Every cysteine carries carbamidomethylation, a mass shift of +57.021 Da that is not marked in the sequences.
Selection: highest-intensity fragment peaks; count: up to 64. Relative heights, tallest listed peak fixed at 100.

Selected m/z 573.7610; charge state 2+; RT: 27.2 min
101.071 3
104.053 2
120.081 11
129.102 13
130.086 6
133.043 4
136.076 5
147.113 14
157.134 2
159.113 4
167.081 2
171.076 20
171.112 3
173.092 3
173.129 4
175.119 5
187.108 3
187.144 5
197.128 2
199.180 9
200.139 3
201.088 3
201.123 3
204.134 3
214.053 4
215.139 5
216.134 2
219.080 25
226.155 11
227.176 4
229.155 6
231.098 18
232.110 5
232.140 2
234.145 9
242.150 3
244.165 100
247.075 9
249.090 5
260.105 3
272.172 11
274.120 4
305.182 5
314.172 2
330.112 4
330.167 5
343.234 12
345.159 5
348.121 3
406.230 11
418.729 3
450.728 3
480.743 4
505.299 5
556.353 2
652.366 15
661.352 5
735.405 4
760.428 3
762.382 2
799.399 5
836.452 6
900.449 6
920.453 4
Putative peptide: DMTM(ox)FVTASK, probability 99%
Modified residues: oxidation on M4 | Formula: C48H79N11O17S2 | Monoisotopic mass: 1145.5097 Da | Precursor mass error: -1.9 ppm | Protein's organism: Homo sapiens | Neutral mass: 1145.507 Da | Order not shown by the fragments: D1-M2
Peak labels: 147.113: y1 | 234.145: y2 | 305.182: y3 | 406.230: y4 | 505.299: y5 | 652.366: y6 | 799.399: y7 | 900.449: y8 | 450.728: y8++ | 247.075: b2 | 348.121: b3 | 129.102: y1-H2O | 130.086: y1-NH3 | 216.134: y2-H2O | 735.405: y7-CH4SO | 836.452: y8-CH4SO | 418.729: y8-CH4SO++ | 330.112: b3-H2O | 219.080: a2 | 104.053: imm. M | 120.081: imm. F

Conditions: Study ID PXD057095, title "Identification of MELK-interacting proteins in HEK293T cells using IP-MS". Species of origin: Homo sapiens. For digestion, trypsin was used. Instrument and fragmentation method: Q Exactive HF, HCD.